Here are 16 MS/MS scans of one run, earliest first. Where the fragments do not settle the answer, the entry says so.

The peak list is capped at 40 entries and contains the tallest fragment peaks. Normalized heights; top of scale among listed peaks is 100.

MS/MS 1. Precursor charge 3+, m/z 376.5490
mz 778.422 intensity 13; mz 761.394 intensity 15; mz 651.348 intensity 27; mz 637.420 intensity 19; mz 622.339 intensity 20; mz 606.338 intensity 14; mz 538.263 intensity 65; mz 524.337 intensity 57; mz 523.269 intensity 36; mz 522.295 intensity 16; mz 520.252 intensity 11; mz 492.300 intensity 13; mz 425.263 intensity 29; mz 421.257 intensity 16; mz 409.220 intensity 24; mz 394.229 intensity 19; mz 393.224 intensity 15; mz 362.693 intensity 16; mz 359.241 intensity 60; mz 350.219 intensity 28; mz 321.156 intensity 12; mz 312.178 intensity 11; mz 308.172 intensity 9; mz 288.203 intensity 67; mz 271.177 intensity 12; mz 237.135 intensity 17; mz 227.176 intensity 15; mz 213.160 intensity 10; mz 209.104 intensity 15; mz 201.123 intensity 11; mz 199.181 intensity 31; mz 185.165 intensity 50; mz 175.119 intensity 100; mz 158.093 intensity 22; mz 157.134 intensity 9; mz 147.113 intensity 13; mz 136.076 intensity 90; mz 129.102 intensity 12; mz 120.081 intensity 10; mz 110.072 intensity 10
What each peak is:
y1 +R	175.119
y2 +L	288.203
y3 +A	359.241
y7	778.422
b2 +IV	213.160
b3 +H	350.219
b4 +A	421.257
b6 +AN	606.338
y1-17	158.093
y2-17	271.177
y7-17	761.394
a2	185.165
internal HA	209.104
internal VH	237.135
internal VHA	308.172
imm(H)	110.072
imm(Y)	136.076
Candidate sequences:
  IVHAANYALR, probability 99%
Backbone bonds with an ion: 7 of 9; Residues whose order the peaks leave open: I1-V2, A5-N6

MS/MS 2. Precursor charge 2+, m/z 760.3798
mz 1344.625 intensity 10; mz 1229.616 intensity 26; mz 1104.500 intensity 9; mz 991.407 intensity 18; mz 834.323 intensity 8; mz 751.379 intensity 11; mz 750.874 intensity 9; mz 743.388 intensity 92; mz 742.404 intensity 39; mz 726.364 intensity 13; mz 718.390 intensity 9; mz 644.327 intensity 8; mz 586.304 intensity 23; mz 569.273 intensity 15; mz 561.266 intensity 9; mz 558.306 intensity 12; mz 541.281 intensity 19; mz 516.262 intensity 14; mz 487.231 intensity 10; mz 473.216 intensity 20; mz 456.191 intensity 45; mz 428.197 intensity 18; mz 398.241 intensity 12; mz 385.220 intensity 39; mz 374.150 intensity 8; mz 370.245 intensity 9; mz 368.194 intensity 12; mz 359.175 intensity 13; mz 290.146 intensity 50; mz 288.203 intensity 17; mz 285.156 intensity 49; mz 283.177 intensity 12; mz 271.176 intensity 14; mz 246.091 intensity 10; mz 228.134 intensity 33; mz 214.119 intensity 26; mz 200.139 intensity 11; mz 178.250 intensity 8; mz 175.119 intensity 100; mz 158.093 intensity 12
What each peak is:
y1 +R	175.119
y2 +D	290.146
b2 +VN	214.119
b3 +A	285.156
b4 +L	398.241
b12	1229.616
b13 +D	1344.625
y1-17	158.093
y9-17	991.407
y10-17	1104.500
a4	370.245
precursor-18^2+	750.874
precursor-18^2+ iso1	751.379
Candidate sequences:
  VNALIGTSSDRDDR at M+1, probability 90%
Backbone bonds with an ion: 5 of 13; Residues whose order the peaks leave open: V1-N2, I5-D12

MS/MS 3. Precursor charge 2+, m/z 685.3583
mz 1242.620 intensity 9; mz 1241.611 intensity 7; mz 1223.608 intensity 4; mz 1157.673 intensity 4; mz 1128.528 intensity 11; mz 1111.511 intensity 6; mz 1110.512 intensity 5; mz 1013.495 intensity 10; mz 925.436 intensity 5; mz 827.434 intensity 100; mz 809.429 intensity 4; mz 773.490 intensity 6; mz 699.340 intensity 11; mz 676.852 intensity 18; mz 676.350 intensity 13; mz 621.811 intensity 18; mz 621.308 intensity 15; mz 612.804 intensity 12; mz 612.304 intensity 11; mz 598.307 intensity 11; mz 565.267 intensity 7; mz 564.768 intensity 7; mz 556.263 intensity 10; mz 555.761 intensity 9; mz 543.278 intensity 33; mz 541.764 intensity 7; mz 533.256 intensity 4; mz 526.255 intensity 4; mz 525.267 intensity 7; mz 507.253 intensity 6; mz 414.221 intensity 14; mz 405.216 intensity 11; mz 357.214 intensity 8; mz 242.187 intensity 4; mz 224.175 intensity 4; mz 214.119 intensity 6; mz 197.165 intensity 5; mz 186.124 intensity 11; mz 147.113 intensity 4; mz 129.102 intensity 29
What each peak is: no assignments
Candidate sequences: not identified

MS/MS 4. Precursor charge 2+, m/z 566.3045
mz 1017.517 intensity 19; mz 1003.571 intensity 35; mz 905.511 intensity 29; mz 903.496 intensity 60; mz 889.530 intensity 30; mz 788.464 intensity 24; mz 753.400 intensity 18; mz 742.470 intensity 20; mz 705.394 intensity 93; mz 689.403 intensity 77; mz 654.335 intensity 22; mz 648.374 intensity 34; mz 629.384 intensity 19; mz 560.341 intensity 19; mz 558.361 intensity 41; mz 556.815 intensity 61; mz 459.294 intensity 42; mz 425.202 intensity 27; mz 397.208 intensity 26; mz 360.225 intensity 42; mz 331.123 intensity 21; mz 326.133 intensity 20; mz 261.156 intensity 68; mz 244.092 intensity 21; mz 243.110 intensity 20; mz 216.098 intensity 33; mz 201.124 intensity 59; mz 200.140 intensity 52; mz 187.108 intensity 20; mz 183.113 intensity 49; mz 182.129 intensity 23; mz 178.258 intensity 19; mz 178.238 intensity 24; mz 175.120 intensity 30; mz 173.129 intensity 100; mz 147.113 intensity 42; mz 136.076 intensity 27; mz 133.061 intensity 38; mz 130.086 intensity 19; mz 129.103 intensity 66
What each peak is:
y1 +K	147.113
y6	648.374
y7 +G	705.394
y9 +SL	905.511
y1-18	129.103
y1-17	130.086
Candidate sequences:
  EPSLGPSFGIK, probability 85%
  none of these, probability 15%
Backbone bonds with an ion: 4 of 10; Residues whose order the peaks leave open: E1-P2, S3-L4, P6-I10

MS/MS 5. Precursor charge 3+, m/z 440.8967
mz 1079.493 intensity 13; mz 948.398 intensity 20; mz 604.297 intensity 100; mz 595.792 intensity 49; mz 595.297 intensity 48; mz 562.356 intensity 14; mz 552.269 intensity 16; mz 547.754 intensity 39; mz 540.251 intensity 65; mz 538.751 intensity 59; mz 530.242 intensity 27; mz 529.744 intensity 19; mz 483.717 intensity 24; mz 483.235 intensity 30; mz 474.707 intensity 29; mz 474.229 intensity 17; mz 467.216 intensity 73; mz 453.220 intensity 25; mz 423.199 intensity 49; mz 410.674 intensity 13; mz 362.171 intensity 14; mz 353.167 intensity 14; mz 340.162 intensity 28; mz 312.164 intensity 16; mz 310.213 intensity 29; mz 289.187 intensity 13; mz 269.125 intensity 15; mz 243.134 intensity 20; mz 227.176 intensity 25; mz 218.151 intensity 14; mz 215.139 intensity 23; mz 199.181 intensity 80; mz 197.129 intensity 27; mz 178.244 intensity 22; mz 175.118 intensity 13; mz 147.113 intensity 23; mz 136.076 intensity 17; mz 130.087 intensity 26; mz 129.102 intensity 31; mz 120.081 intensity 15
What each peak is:
y1 +K	147.113
y2 +A	218.151
y3 +A	289.187
y7^2+	362.171
y9^2+ +IE	483.235
y10^2+ +E	547.754
y11^2+ +L	604.297
b2 +LL	227.176
y1-18	129.102
y1-17	130.087
y5-18^2+	269.125
y7-18^2+	353.167
y9-18^2+	474.229
y10-18^2+	538.751
y11-18^2+	595.297
a2	199.181
internal LE-28	215.139
internal LE	243.134
Candidate sequences:
  LLEIEAPEVAAK plus a calcium ion in place of two protons (+37.947 Da), site not determined, probability 90%

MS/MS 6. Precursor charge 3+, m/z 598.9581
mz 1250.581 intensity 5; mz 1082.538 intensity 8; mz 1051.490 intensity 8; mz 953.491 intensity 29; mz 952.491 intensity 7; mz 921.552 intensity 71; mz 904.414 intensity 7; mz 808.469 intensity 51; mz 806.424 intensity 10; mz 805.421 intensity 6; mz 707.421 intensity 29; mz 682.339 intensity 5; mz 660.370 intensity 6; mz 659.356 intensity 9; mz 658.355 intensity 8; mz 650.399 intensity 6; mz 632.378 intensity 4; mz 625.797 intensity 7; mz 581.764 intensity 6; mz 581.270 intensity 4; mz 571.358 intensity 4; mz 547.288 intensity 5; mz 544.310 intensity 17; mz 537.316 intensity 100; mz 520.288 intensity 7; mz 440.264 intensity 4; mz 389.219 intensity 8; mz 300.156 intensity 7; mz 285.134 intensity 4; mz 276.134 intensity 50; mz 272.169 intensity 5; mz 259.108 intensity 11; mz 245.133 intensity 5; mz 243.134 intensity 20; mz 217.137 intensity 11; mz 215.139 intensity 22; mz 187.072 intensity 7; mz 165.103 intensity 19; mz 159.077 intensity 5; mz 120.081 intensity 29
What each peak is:
y8	904.414
y9 +F	1051.490
y11 +AQ	1250.581
y11^2+	625.797
y12^2+ +I	682.339
b2 +GE	187.072
b3 +I	300.156
y10-18^2+	581.270
y10-17^2+	581.764
a2	159.077
imm(F)	120.081
Candidate sequences:
  GEIMIAQFTEHTSAMK at M+1, probability 85%
  none of these, probability 15%
Backbone bonds with an ion: 6 of 15; Residues whose order the peaks leave open: G1-E2, A6-Q7, T9-K16

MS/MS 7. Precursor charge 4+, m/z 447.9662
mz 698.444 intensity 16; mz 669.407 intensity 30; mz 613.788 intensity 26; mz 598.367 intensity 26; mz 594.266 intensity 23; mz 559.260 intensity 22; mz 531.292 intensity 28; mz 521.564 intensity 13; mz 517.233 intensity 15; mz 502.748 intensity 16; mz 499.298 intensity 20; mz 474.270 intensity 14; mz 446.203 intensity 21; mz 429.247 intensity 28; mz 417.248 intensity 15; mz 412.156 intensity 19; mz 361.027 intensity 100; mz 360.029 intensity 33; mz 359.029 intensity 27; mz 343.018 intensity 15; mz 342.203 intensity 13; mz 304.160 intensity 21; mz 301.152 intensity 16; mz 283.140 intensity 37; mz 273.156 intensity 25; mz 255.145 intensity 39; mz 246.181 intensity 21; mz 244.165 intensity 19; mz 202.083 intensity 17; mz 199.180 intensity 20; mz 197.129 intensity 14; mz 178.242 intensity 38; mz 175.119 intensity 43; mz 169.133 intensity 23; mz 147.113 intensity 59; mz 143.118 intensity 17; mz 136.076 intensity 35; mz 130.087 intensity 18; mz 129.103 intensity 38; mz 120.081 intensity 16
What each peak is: no assignments
Candidate sequences: unknown

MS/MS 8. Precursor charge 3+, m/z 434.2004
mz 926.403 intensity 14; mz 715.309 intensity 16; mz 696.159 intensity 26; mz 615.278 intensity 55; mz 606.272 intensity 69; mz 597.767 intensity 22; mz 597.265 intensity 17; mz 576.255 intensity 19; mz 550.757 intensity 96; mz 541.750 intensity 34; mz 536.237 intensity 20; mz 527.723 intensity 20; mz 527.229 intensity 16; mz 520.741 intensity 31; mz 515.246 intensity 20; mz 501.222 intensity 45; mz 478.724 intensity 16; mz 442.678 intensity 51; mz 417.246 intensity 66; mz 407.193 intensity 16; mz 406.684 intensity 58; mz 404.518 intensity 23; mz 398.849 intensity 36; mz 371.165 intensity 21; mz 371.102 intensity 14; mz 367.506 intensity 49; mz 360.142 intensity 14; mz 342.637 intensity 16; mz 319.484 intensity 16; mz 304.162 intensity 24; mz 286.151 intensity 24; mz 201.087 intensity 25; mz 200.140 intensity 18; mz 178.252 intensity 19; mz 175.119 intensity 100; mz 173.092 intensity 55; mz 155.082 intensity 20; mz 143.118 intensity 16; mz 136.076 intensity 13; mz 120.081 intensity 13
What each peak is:
y1 +R	175.119
y2 +E	304.162
y3 +L	417.246
y8^2+	501.222
y9^2+ +V	550.757
y9^3+	367.506
y10^2+ +E	615.278
b2 +AE	201.087
y2-18	286.151
y9-18^2+	541.750
y10-18^2+	606.272
a2	173.092
imm(F)	120.081
Candidate sequences:
  AEVVNFADLER with a calcium ion in place of two protons (+37.947 Da) (unlocalised), probability 90%

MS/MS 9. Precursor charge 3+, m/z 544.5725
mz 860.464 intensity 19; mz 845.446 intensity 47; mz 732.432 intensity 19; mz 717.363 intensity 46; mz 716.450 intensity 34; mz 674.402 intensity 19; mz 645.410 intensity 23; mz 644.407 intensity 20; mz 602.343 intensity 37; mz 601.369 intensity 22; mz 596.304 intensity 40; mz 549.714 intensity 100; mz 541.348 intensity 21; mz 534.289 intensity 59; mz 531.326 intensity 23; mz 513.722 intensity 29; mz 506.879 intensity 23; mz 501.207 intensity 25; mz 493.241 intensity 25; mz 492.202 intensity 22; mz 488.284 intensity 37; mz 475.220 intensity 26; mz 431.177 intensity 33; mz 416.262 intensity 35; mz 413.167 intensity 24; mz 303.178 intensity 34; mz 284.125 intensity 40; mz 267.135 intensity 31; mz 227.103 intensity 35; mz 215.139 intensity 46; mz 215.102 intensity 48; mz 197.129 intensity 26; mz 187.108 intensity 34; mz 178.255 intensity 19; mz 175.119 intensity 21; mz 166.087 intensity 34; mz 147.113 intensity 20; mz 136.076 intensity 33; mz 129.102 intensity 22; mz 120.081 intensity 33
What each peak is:
y1 +K	147.113
y6	534.289
y14^3+	506.879
y1-18	129.102
y4-17^2+	187.108
imm(F)	120.081
Candidate sequences:
  LPNGFTWEDGSGSVK with a potassium ion in place of a proton (+37.956 Da) (unlocalised), probability 40%
  none of these, probability 60%

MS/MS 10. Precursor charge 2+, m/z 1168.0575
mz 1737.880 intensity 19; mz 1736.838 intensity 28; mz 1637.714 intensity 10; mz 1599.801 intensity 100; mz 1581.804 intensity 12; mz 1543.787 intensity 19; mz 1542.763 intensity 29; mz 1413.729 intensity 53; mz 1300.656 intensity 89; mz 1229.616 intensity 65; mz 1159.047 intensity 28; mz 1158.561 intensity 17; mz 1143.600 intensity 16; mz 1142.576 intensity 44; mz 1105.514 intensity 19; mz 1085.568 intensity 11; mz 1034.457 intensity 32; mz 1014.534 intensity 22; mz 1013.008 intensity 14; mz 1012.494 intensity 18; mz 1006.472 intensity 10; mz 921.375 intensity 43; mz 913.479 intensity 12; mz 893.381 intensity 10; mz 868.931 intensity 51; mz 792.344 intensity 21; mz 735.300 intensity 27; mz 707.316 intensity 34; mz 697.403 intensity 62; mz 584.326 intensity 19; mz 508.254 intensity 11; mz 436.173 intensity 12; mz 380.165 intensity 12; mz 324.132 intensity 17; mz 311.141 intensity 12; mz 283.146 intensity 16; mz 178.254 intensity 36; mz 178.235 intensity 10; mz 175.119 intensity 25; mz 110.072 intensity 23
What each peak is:
y1 +R	175.119
y4 +YFV	584.326
y5 +I	697.403
y7 +TD	913.479
y8 +T	1014.534
y9 +A	1085.568
y10 +G	1142.576
y11 +S	1229.616
y12 +A	1300.656
y13 +I	1413.729
y14 +E	1542.763
y15 +G	1599.801
y16 +H	1736.838
y16^2+	868.931
y19^2+ +SAE	1012.494
b2 +FY	311.141
b6	735.300
b7 +G	792.344
b8 +E	921.375
b9 +I	1034.457
b10 +A	1105.514
b16	1637.714
y15-18	1581.804
b3-18	380.165
a2	283.146
a6	707.316
a8	893.381
precursor-18^2+	1158.561
precursor-17^2+	1159.047
internal EHG	324.132
imm(H)	110.072
Candidate sequences:
  FYSAEHGEIASGATTDIYFVR at M+1, probability 99%
Backbone bonds with an ion: 14 of 20; Residues whose order the peaks leave open: F1-Y2, S3-E5, T15-D16, Y18-V20

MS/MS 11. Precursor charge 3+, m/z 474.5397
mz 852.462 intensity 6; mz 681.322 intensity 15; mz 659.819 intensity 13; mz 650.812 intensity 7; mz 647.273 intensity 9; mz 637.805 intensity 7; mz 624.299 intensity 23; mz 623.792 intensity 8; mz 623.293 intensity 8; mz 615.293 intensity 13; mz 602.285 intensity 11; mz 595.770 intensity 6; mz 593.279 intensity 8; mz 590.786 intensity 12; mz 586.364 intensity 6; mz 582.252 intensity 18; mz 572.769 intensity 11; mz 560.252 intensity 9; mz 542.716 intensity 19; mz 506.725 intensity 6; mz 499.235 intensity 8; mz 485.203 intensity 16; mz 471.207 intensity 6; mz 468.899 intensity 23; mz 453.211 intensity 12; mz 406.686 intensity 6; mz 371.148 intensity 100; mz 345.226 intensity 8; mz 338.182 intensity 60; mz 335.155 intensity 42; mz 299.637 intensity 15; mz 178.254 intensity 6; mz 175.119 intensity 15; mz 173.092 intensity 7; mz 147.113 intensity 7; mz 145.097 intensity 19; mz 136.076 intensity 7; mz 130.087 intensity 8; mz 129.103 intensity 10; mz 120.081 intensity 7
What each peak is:
y1 +R	175.119
y2 +Y	338.182
y3 +D	453.211
y4 +E	582.252
y5 +V	681.322
y11^2+	647.273
imm(F)	120.081
imm(Y)	136.076
Candidate sequences:
  GAAAFGIDVEDYR, carrying a calcium ion in place of two protons (+37.947 Da) at an undetermined site, probability 90%

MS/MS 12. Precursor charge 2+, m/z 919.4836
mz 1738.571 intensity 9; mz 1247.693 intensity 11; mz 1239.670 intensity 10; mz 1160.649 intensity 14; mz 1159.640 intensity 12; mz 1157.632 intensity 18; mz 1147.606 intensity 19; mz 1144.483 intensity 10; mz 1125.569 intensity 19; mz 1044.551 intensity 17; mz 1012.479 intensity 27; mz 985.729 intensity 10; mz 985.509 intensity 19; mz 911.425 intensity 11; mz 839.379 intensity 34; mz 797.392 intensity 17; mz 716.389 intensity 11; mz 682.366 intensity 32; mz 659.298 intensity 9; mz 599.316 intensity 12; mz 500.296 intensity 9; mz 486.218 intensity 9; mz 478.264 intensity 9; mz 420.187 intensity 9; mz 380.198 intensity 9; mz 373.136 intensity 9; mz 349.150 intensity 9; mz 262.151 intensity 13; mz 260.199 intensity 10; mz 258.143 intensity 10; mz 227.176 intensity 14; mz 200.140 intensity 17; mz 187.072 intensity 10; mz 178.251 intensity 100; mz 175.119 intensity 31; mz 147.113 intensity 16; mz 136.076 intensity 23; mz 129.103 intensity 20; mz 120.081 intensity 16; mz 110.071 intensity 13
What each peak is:
y1 +R	175.119
y6	682.366
y7 +D	797.392
y8 +N	911.425
y9 +T	1012.479
y10 +L	1125.569
b2 +DA	187.072
b4 +EG	373.136
b5 +L	486.218
imm(H)	110.071
Candidate sequences:
  DAEGLLLLTNDGELAHR at M+1, probability 99%
Backbone bonds with an ion: 9 of 16; Residues whose order the peaks leave open: D1-A2, E3-G4, G12-H16

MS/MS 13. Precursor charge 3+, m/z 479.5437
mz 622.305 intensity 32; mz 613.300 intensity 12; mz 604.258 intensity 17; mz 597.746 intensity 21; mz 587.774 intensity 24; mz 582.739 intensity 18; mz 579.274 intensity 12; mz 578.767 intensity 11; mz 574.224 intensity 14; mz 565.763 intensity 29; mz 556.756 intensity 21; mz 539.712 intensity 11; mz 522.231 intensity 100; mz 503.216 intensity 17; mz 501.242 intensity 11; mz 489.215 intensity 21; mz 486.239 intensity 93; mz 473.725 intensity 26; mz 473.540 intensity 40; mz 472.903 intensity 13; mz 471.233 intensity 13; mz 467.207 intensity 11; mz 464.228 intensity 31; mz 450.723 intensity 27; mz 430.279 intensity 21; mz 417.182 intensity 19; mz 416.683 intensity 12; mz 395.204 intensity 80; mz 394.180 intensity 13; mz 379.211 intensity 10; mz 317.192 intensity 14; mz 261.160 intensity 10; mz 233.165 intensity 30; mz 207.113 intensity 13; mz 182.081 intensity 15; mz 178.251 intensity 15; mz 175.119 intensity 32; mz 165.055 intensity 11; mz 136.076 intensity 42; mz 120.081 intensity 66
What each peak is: no assignments
Candidate sequences: none found

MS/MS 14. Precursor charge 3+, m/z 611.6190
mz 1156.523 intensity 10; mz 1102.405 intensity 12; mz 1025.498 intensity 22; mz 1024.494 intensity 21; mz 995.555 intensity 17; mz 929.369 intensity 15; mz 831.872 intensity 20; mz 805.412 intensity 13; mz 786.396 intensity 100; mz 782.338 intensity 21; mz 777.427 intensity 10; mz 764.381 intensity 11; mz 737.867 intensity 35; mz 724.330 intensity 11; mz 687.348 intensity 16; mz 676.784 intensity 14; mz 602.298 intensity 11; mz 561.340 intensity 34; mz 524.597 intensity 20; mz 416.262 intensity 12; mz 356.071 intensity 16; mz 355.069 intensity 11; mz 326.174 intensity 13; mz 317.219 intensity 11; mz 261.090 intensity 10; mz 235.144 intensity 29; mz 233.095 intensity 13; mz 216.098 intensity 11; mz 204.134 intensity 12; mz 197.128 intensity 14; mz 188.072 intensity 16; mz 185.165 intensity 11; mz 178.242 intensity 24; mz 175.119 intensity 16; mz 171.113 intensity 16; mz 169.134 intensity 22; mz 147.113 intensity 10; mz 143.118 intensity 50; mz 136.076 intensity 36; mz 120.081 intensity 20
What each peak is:
y1 +K	147.113
y2 +G	204.134
y3 +L	317.219
y5 +PF	561.340
y7 +ED	805.412
y13^2+	724.330
y15^2+ +SQ	831.872
b2 +GI	171.113
a2	143.118
imm(F)	120.081
Candidate sequences:
  GISQMGADFVEDPFLGK plus a sodium ion in place of a proton (+21.982 Da), site not determined, probability 90%

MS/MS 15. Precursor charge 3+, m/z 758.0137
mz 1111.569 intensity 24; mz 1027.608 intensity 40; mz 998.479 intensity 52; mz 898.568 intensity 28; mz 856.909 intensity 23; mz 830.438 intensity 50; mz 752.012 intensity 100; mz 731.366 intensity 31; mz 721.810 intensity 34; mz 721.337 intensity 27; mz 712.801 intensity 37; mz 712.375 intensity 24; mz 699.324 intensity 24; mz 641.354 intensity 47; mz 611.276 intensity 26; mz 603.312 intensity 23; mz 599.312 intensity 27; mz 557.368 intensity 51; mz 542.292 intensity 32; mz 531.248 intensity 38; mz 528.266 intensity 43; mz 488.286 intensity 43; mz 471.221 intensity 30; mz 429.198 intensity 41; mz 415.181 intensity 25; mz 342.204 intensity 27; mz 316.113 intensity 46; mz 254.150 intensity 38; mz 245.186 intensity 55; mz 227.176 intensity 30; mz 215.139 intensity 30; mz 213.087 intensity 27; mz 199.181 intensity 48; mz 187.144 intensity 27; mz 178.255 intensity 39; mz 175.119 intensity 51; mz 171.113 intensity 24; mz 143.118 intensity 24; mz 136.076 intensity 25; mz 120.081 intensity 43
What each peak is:
y1 +R	175.119
y4 +ELA	488.286
y5 +D	603.312
y6 +Q	731.366
y7 +V	830.438
y12^2+	721.337
y15^2+ +TGI	856.909
b2-18	213.087
precursor-18^3+	752.012
internal DELA	429.198
imm(F)	120.081
Candidate sequences:
  ETEAETGIPFITDVQDELAR plus a calcium ion in place of two protons (+37.947 Da), site not determined, probability 40%
  none of these, probability 60%

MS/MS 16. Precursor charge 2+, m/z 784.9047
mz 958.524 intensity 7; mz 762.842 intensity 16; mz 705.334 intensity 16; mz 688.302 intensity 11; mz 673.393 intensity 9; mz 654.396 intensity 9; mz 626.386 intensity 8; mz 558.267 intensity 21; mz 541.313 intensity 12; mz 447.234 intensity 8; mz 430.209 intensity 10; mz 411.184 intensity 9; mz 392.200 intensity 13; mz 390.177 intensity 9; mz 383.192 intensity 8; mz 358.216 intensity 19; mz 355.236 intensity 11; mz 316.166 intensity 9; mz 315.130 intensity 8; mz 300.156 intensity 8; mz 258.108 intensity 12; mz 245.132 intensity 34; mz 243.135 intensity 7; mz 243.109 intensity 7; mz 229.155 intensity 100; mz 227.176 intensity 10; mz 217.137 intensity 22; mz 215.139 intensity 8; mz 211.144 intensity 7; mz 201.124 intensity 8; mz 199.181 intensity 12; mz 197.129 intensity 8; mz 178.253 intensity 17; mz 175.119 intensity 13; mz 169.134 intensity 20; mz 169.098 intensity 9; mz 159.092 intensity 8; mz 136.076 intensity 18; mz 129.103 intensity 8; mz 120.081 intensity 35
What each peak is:
y2 +PL	229.155
b2 +LM	245.132
b3 +L	358.216
y2-18	211.144
a2	217.137
internal FPA	316.166
internal FNQ	390.177
internal LMF	392.200
internal PAFN	430.209
internal PAFNQ	558.267
internal PAFNQF	705.334
imm(F)	120.081
Candidate sequences:
  LMLMFPAFNQFPL, probability 55%
  none of these, probability 45%

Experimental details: This one is from Moorella thermoacetica ATCC 39073. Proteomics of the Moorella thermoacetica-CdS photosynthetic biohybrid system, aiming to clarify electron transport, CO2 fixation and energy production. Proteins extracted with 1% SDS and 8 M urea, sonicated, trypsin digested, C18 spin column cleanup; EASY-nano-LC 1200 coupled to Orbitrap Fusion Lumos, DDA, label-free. Recorded for this sample: strain: ATCC 39073. Proteolytic enzyme: trypsin. Data were collected with HCD fragmentation on Orbitrap Fusion Lumos.